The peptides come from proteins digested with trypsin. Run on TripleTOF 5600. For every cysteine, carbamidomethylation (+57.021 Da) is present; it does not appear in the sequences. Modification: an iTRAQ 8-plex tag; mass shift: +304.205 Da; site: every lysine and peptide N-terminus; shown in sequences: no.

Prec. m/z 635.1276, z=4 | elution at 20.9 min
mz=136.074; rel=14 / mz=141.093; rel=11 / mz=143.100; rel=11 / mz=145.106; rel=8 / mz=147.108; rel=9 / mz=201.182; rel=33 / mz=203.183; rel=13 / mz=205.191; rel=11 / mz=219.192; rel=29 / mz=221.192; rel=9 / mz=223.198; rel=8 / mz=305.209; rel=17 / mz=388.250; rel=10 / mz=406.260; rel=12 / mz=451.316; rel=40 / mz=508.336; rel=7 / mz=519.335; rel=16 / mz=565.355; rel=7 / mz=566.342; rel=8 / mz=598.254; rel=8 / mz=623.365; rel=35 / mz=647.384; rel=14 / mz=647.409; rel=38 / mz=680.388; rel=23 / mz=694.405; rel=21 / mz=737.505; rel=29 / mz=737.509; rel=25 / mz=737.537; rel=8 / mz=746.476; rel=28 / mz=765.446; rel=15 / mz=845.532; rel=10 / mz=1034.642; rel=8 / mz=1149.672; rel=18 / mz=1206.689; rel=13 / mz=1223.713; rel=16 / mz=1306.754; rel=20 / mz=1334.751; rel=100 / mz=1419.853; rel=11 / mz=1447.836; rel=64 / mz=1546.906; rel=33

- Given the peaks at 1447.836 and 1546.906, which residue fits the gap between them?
  The distance between the peaks is 99.070, which fits the residue mass of valine (V), 99.068.

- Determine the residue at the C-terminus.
  K (lysine).

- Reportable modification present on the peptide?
  None.

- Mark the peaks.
  451.32 = y(1) | 566.34 = y(2) | 623.37 = y(3) | 694.41 = y(4) | 737.51 = b(1) | 765.45 = y(5) | 1034.64 = b(4) | 1149.67 = b(5) | 1206.69 = b(6) | 1306.75 = a(7) | 1334.75 = b(7) | 1447.84 = b(8) | 1546.91 = b(9)

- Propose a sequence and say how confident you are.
  KPAEDGQLVILAAGDK
Chance of being right: 0.99
Could also be: none in contention

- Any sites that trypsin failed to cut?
  There are none.

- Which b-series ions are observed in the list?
  b1, b4, b5, b6, b7, b8 and b9.

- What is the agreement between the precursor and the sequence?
  Calculated m/z 635.1321 implies an error of -7.1 ppm.

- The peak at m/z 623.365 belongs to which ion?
  m/z 623.365 is labelled y(3), which refers to the last 3 residues (GDK), charge 1+.